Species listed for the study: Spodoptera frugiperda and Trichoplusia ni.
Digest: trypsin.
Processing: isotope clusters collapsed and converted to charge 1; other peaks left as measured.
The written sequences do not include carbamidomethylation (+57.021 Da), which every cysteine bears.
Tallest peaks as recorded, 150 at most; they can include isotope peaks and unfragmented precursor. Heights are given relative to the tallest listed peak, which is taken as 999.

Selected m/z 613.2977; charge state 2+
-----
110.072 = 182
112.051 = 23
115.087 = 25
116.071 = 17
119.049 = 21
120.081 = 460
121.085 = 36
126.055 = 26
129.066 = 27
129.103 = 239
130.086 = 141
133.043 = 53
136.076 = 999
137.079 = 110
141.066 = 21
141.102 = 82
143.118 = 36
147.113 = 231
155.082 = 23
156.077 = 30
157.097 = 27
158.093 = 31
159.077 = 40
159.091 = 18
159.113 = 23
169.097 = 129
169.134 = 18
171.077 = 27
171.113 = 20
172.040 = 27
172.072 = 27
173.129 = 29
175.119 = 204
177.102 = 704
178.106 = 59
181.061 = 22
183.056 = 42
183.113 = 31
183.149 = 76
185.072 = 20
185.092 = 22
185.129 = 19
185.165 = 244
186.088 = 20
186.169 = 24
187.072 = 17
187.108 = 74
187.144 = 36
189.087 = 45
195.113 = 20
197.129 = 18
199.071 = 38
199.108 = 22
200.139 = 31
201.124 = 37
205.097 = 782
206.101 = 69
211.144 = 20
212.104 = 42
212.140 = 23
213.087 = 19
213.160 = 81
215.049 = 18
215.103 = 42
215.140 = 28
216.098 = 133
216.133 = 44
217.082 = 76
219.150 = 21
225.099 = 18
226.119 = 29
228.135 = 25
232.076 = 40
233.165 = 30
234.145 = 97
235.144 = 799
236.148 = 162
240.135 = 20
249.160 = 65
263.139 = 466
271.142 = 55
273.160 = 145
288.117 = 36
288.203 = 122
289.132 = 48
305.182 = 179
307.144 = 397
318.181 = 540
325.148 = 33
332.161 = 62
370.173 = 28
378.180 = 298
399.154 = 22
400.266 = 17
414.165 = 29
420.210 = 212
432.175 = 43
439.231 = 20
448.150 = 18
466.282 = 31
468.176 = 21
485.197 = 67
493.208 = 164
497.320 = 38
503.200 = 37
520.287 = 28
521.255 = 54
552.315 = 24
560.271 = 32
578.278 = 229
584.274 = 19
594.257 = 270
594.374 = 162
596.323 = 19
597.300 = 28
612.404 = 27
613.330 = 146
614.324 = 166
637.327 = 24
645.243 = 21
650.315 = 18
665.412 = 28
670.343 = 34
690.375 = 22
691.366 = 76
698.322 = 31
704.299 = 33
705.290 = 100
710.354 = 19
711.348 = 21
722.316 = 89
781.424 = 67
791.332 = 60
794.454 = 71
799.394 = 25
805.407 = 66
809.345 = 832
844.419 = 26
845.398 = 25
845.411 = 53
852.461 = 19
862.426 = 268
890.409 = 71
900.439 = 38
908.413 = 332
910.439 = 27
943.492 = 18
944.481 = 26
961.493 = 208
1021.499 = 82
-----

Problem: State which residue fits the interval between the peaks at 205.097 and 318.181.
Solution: The peaks are 113.084 apart, matching leucine or isoleucine (L/I) with residue mass 113.084.

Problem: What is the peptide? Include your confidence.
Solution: GFLVSQTDACK [near certain]

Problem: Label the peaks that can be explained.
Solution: 120.08 [imm. F], 121.09 [imm. F 13C], 129.10 [y1-H2O], 130.09 [y1-NH3], 133.04 [imm. C(cam)], 147.11 [y1], 159.08 [internal-DA-CO], 159.11 [internal-VS-CO], 169.10 [internal-VS-H2O], 177.10 [a2], 178.11 [a2 13C], 185.17 [internal-LV-CO], 186.17 [internal-LV-CO 13C], 187.07 [internal-DA], 187.11 [internal-VS], 189.09 [internal-TD-CO], 199.07 [internal-TD-H2O], 205.10 [b2], 206.10 [b2 13C], 213.16 [internal-LV], 216.10 [internal-SQ], 217.08 [internal-TD], 232.08 [internal-AC], 288.12 [internal-TDA], 289.13 [y2-H2O], 307.14 [y2], 318.18 [b3], 378.18 [y3], 432.18 [internal-SQTD], 448.15 [internal-TDAC], 493.21 [y4], 594.26 [y5], 704.30 [y6-H2O], 705.29 [y6-NH3], 722.32 [y6], 791.33 [y7-H2O], 809.35 [y7], 890.41 [y8-H2O], 908.41 [y8], 1021.50 [y9]